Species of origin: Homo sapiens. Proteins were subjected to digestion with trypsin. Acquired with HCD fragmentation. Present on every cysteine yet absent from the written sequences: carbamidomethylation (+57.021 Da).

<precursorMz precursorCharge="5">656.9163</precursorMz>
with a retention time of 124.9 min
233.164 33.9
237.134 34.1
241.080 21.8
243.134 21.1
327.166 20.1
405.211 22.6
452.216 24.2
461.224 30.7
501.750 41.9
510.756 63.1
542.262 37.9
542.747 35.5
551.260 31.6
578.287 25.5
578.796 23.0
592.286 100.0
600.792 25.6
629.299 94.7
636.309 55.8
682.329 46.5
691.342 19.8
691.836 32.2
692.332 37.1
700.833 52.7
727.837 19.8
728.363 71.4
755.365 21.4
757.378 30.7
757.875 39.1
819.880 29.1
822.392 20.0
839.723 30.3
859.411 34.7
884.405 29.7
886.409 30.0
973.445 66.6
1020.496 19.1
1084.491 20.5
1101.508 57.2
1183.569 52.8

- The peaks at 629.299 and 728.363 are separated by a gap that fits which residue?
  A difference of 99.064 is observed; it matches valine (V), residue mass 99.068.

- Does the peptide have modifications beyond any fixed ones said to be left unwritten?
  Yes, carbamylation on the N-terminus.

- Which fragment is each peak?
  {"405.211": "y3 +TER", "542.262": "y4 +H", "629.299": "y5 +S", "728.363": "y6 +V", "859.411": "y7 +M", "973.445": "y8 +N", "1101.508": "y9 +Q", "551.260": "y9^2", "600.792": "y10^2 +V", "636.309": "y11^2 +A", "700.833": "y12^2 +E", "757.378": "y13^2 +L", "886.409": "y15^2 +EE", "461.224": "b8^2", "1020.496": "b9 +V", "510.756": "b9^2", "1183.569": "b10 +Y", "592.286": "b10^2", "691.342": "b12^2 +PT", "755.365": "b13^2 +Q", "819.880": "b14^2 +E", "884.405": "b15^2 +E", "1084.491": "y9-NH3", "542.747": "y9-NH3^2", "691.836": "y12-H2O^2", "692.332": "y12-NH3^2", "452.216": "b8-H2O^2", "501.750": "b9-H2O^2", "682.329": "b12-H2O^2", "243.134": "EL internal", "327.166": "PTQ internal", "757.875": "y13^2+i"}

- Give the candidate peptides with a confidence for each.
  [Carbamyl]-HVMAKHSSVYPTQEELEAVQNMVSHTER
Probability correct: 0.99

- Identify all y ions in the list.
  y3, y4, y5, y6, y7, y8, y9, y10, y11, y12, y13 and y15.